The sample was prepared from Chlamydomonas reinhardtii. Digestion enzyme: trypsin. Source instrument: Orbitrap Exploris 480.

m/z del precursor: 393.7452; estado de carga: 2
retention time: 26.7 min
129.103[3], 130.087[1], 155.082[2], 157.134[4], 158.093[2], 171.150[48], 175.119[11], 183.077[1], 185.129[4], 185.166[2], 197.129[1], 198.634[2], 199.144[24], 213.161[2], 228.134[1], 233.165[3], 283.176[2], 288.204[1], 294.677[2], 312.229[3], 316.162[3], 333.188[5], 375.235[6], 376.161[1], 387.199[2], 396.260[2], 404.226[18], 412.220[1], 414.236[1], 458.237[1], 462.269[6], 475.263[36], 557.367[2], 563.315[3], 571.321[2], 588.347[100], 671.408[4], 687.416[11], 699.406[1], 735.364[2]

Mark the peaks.
internal LA-CO at 157.134; y1-NH3 at 158.093; a2 at 171.150; y1 at 175.119; internal LA at 185.129; internal VL-CO at 185.166; b2 at 199.144; internal VL at 213.161; y6^2 at 294.677; b3 at 312.229; y3-NH3 at 316.162; y3 at 333.188; y4-NH3 at 387.199; y4 at 404.226; y5-NH3 at 458.237; y5 at 475.263; y6-NH3 at 571.321; y6 at 588.347; y7 at 687.416

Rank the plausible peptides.
VVLAAGTR (0.99)

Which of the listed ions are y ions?
y1, y3, y4, y5, y6 and y7.

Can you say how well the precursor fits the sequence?
A theoretical m/z of 393.7452 puts the error at -0.1 ppm.

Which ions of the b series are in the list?
b2 and b3.